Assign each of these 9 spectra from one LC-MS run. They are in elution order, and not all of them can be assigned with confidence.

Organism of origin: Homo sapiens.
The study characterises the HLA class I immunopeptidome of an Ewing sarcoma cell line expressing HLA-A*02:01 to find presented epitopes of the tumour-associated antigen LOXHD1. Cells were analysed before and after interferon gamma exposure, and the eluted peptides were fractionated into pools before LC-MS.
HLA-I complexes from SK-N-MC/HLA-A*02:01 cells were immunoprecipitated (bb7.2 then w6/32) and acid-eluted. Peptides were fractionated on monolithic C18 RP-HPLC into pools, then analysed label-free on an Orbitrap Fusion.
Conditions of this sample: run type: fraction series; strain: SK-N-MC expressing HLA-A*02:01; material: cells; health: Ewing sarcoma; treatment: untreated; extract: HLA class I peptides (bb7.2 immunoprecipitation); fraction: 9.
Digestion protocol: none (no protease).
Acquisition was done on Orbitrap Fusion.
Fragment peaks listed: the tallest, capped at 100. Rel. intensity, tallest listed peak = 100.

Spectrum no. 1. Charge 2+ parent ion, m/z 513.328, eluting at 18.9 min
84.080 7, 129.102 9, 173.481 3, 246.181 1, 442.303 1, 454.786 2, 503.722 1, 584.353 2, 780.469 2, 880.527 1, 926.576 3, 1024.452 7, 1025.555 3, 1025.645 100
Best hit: KQQAKPVKV
Probability: 0.85
From protein: Hepatoma-derived growth factor-related protein 2 (HDGFL2, Q7Z4V5)
Observed mass: 1024.641 Da
Order not shown by the fragments: K1-K5, P6-V7
Peak assignments:
* 246.181 = y2+
* 442.303 = y4+
* 584.353 = b5+
* 780.469 = b7+
* 454.786 = b8++
* 880.527 = y8-NH3+
* 1025.645 = parent+
* 84.080 = imm K-NH3

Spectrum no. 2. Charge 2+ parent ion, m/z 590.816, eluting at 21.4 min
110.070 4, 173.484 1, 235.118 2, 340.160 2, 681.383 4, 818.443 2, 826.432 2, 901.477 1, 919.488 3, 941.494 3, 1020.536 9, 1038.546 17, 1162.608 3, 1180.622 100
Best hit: AAPPHVIHHTT
Probability: 0.60
Observed mass: 1179.617 Da
Peak assignments:
* 941.494 = y8+
* 1038.546 = y9+
* 340.160 = y3-H2O+
* 826.432 = y7-H2O+
* 1020.536 = y9-H2O+
* 1180.622 = parent+
* 681.383 = int PPHVIH
* 110.070 = imm H

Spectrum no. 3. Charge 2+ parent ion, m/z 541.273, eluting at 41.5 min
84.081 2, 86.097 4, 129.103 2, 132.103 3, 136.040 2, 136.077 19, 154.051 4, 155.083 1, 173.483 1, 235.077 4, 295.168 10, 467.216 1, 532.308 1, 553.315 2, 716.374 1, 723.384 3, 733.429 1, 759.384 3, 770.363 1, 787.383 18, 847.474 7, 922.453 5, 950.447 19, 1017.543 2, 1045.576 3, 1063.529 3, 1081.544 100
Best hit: SM[+15.9949]NGKGPVYL
Probability: 0.90
From protein: YTH domain-containing family protein 2 (YTHDF2, Q9Y5A9)
Observed mass: 1080.531 Da
Order not shown by the fragments: S1-M2, G4-V8
Peak assignments:
* 132.103 = y1+
* 295.168 = y2+
* 733.429 = y7+
* 847.474 = y8+
* 235.077 = b2+
* 787.383 = b8+
* 950.447 = b9+
* 723.384 = b8-CH4SO+
* 770.363 = b8-NH3+
* 467.216 = b9-NH3++
* 759.384 = a8+
* 922.453 = a9+
* 1081.544 = parent+
* 84.081 = imm K-NH3
* 86.097 = imm L/I
* 136.077 = imm Y

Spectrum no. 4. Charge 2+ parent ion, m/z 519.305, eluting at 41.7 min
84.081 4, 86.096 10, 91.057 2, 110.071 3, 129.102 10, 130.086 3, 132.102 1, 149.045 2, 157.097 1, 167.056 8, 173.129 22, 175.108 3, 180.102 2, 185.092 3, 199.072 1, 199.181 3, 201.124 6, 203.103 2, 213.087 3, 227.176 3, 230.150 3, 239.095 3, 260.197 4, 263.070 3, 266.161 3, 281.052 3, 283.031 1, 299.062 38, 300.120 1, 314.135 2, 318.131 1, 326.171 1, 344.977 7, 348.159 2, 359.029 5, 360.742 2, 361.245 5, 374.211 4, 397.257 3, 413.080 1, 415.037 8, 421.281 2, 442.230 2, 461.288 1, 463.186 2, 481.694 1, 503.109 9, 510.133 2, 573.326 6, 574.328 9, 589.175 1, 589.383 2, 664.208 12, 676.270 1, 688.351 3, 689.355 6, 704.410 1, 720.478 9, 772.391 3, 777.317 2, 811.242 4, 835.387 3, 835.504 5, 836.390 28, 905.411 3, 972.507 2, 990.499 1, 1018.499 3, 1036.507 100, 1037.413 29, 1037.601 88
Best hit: TTDPLIHKI
Probability: 0.90
From protein: G protein-coupled receptor associated sorting protein 3 (GPRASP3, Q6PI77)
Observed mass: 1036.595 Da
Order not shown by the fragments: P4-I6
Peak assignments:
* 132.102 = y1+
* 260.197 = y2+
* 397.257 = y3+
* 720.478 = y6+
* 360.742 = y6++
* 835.504 = y7+
* 203.103 = b2+
* 318.131 = b3+
* 185.092 = b2-H2O+
* 300.120 = b3-H2O+
* 175.108 = a2+
* 1037.601 = parent+
* 84.081 = imm K-NH3
* 86.096 = imm L/I
* 110.071 = imm H
Likely interfering peptide: SLM[+15.9949]DPDTKL/2 at m/z 518.26, with b2+ 201.124, b3+ 348.159, y3+ 361.245, b4+ 463.186, y5+ 573.326, y6+ 688.351, y7+ 835.387

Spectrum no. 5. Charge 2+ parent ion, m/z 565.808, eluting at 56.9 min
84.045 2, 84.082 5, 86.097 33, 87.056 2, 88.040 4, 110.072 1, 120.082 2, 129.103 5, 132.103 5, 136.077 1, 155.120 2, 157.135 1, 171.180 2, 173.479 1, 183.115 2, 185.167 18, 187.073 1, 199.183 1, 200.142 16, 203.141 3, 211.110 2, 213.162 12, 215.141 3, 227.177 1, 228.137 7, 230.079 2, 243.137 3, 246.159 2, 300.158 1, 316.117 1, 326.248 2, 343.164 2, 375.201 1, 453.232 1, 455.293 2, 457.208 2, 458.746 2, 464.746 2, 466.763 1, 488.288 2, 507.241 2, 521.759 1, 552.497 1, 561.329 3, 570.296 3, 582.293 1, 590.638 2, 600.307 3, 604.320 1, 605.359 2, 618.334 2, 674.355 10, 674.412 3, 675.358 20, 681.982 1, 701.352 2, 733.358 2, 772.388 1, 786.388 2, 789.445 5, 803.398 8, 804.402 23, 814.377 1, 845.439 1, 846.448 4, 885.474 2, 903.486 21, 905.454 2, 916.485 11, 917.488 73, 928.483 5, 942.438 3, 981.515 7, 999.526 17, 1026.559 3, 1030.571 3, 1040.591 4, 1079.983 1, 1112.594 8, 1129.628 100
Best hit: NLNDLKETAL
Probability: 0.99
From protein: Cyclin-dependent kinase-like 5 (CDKL5, O76039)
Observed mass: 1129.601 Da
Order not shown by the fragments: N1-L2, K6-T8
Peak assignments:
* 132.103 = y1+
* 203.141 = y2+
* 561.329 = y5+
* 674.412 = y6+
* 789.445 = y7+
* 903.486 = y8+
* 228.137 = b2+
* 457.208 = b4+
* 570.296 = b5+
* 928.483 = b8+
* 464.746 = b8++
* 999.526 = b9+
* 885.474 = y8-H2O+
* 211.110 = b2-NH3+
* 981.515 = b9-H2O+
* 87.056 = a1+
* 200.142 = a2+
* 343.164 = int LND
* 84.045 = imm E-H2O
* 84.082 = imm K-NH3
* 86.097 = imm L/I
* 88.040 = imm D
Likely interfering peptide: VILEGELERA/2 at m/z 564.82, with b2+ 213.162, y2+ 246.159, b3+ 326.248, y3+ 375.201, b4+ 455.293, y4+ 488.288, y6+ 674.355, y7+ 803.398, y8+ 916.485

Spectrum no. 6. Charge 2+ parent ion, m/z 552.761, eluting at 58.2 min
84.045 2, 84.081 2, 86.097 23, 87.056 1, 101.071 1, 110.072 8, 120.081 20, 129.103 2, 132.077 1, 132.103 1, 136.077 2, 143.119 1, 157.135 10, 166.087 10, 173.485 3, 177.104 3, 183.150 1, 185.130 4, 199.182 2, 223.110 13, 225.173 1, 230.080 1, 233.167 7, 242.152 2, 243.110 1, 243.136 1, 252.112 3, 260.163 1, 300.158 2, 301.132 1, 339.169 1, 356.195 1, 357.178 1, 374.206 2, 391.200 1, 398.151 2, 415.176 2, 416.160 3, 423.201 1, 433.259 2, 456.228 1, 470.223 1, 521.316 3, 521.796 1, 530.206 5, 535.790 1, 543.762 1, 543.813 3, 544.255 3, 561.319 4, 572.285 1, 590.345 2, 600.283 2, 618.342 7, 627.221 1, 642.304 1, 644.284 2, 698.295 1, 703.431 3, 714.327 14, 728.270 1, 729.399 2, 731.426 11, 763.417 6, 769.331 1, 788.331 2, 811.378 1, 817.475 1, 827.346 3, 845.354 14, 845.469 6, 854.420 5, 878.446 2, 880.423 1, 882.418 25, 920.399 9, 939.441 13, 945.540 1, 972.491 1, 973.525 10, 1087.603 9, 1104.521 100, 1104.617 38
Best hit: ALDYHNPAGF
Probability: 0.99
From protein: RNA transcription, translation and transport factor protein (RTRAF, Q9Y224)
Observed mass: 1103.507 Da
Order not shown by the fragments: A1-L2
Peak assignments:
* 166.087 = y1+
* 223.110 = y2+
* 391.200 = y4+
* 642.304 = y6+
* 920.399 = y8+
* 185.130 = b2+
* 300.158 = b3+
* 600.283 = b5+
* 714.327 = b6+
* 811.378 = b7+
* 882.418 = b8+
* 939.441 = b9+
* 470.223 = b9++
* 157.135 = a2+
* 572.285 = a5+
* 854.420 = a8+
* 543.762 = parent-H2O++
* 544.255 = parent-NH3++
* 1104.521 = parent+
* 415.176 = int YHN
* 416.160 = int DYH
* 530.206 = int DYHN
* 86.097 = imm L/I
* 87.056 = imm N
* 110.072 = imm H
* 120.081 = imm F
* 136.077 = imm Y

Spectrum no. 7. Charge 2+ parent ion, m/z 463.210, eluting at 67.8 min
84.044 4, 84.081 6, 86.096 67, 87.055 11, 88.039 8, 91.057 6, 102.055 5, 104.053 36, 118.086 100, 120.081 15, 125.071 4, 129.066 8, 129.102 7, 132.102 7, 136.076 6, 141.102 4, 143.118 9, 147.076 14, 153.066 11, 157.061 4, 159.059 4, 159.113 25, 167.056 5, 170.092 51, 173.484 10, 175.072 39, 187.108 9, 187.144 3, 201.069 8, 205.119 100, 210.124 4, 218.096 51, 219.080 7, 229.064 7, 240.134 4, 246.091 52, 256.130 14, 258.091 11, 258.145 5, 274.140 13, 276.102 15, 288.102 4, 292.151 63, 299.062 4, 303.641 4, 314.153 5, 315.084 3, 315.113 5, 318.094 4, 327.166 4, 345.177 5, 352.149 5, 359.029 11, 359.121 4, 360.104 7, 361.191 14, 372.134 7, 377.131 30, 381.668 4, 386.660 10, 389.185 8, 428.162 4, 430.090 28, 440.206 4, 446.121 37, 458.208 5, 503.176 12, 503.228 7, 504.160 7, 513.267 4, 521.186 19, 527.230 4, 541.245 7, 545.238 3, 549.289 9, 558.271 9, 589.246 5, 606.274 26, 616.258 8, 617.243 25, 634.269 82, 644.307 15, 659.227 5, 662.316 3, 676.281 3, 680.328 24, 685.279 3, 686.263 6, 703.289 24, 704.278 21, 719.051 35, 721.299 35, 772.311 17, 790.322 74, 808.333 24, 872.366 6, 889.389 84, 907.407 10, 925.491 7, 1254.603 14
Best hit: NMMSGISSV
Probability: 0.99
From protein: Casein kinase II subunit alpha (CSNK2A1, P68400)
Observed mass: 924.405 Da
Order not shown by the fragments: N1-M2, S4-G5
Peak assignments:
* 118.086 = y1+
* 205.119 = y2+
* 292.151 = y3+
* 549.289 = y6+
* 680.328 = y7+
* 246.091 = b2+
* 377.131 = b3+
* 521.186 = b5+
* 634.269 = b6+
* 721.299 = b7+
* 808.333 = b8+
* 187.108 = y2-H2O+
* 274.140 = y3-H2O+
* 662.316 = y7-H2O+
* 229.064 = b2-NH3+
* 359.121 = b3-H2O+
* 360.104 = b3-NH3+
* 503.176 = b5-H2O+
* 504.160 = b5-NH3+
* 616.258 = b6-H2O+
* 617.243 = b6-NH3+
* 703.289 = b7-H2O+
* 704.278 = b7-NH3+
* 790.322 = b8-H2O+
* 87.055 = a1+
* 218.096 = a2+
* 606.274 = a6+
* 147.076 = int SS-CO
* 157.061 = int SS-H2O
* 175.072 = int SS
* 201.069 = int MS-H2O
* 219.080 = int MS
* 240.134 = int SGI-H2O
* 258.091 = int MSG-H2O
* 258.145 = int SGI
* 276.102 = int MSG
* 345.177 = int SGIS
* 389.185 = int MSGI
* 86.096 = imm L/I
* 104.053 = imm M

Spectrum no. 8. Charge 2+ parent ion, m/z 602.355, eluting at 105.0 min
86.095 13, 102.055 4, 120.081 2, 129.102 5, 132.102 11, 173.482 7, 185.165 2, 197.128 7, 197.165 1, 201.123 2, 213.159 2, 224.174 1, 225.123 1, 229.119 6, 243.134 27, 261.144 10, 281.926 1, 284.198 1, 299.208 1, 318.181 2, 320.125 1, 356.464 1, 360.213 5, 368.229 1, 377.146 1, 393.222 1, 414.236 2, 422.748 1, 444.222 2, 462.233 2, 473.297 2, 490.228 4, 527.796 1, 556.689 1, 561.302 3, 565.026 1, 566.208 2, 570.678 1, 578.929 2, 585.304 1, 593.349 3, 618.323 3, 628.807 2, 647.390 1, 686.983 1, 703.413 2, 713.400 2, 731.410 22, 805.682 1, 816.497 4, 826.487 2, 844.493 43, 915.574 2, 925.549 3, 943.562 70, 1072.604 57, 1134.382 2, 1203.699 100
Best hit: KLGDFGLLVEL
Probability: 0.99
From protein: Membrane-associated tyrosine- and threonine-specific cdc2-inhibitory kinase (PKMYT1, Q99640)
Observed mass: 1202.695 Da
Order not shown by the fragments: K1-G3
Peak assignments:
* 132.102 = y1+
* 261.144 = y2+
* 360.213 = y3+
* 473.297 = y4+
* 299.208 = b3+
* 414.236 = b4+
* 561.302 = b5+
* 618.323 = b6+
* 731.410 = b7+
* 844.493 = b8+
* 422.748 = b8++
* 943.562 = b9+
* 1072.604 = b10+
* 243.134 = y2-H2O+
* 224.174 = b2-H2O+
* 713.400 = b7-H2O+
* 826.487 = b8-H2O+
* 925.549 = b9-H2O+
* 527.796 = b10-H2O++
* 703.413 = a7+
* 816.497 = a8+
* 593.349 = parent-H2O++
* 1203.699 = parent+
* 185.165 = int LV-CO
* 201.123 = int VE-CO
* 213.159 = int LV
* 229.119 = int VE
* 284.198 = int GLL
* 318.181 = int FGL
* 320.125 = int GDF
* 377.146 = int GDFG
* 86.095 = imm L/I
* 102.055 = imm E
* 120.081 = imm F

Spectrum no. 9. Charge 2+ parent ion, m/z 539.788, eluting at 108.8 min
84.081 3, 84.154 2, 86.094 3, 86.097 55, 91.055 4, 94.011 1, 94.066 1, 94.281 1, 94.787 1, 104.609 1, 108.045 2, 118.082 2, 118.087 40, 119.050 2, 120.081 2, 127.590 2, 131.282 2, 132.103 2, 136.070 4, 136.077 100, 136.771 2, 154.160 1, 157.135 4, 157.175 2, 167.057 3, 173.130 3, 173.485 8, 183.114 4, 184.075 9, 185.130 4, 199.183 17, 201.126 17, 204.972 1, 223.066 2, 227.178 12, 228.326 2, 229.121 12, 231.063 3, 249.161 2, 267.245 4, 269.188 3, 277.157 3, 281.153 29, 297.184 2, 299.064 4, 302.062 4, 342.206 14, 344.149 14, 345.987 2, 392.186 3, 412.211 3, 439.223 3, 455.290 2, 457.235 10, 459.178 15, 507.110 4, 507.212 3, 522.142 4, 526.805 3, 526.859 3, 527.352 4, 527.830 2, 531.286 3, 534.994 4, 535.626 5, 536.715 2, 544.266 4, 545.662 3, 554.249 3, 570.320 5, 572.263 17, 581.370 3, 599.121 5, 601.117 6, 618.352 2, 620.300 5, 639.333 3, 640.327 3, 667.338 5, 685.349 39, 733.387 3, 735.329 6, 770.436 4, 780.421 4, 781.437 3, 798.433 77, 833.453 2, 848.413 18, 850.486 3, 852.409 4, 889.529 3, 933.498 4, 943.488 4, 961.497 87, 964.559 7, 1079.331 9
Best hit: LIDLDDLYV
Probability: 0.99
From protein: THO complex subunit 2 (THOC2, Q8NI27)
Observed mass: 1077.561 Da
Order not shown by the fragments: none
Peak assignments:
* 118.087 = y1+
* 281.153 = y2+
* 852.409 = y7+
* 227.178 = b2+
* 342.206 = b3+
* 455.290 = b4+
* 570.320 = b5+
* 685.349 = b6+
* 798.433 = b7+
* 961.497 = b8+
* 667.338 = b6-H2O+
* 780.421 = b7-H2O+
* 943.488 = b8-H2O+
* 199.183 = a2+
* 770.436 = a7+
* 933.498 = a8+
* 201.126 = int ID-CO
* 229.121 = int ID
* 231.063 = int DD
* 249.161 = int LY-CO
* 277.157 = int LY
* 344.149 = int DLD
* 392.186 = int DLY
* 457.235 = int IDLD
* 459.178 = int DLDD
* 507.212 = int DDLY
* 86.097 = imm L/I
* 136.077 = imm Y